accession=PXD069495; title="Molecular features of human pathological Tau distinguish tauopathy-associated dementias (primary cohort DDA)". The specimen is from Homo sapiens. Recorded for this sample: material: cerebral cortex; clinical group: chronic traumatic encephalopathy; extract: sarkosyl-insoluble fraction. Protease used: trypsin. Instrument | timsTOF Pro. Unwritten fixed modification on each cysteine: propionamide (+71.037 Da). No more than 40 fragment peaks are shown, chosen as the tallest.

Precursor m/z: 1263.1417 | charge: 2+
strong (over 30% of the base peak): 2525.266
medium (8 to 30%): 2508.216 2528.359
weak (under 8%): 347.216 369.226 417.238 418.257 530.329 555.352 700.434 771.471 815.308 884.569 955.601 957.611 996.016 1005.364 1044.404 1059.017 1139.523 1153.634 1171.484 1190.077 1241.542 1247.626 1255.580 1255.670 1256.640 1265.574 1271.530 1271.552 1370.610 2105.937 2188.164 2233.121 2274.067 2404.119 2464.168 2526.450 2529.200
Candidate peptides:
* YCTFNDDIQGTAAVALAGLLAAQK (confidence 0.90)
Modified residues: only the fixed ones; Formula: C111H177N29O36S; Monoisotopic mass: 2524.2632 Da; Share of listed intensity explained: 59%; Backbone bonds with an ion: 9 of 23; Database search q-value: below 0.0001; From protein: NAD-dependent malic enzyme, mitochondrial (ME2, P23368); Protein positions: 273-296; Neutral mass: 2524.269 Da; Order not fixed by the main ion series: Y1-C2, T3-D6, D7-Q9, G10-V14, G18-L19, A21-K24
Peak identities: 417.238: y4; 530.329: y5; 700.434: y7; 771.471: y8; 884.569: y9; 955.601: y10; 2188.164: y22; 815.308: b6; 1171.484: b9; 2233.121: b22-H2O; 2525.266: prec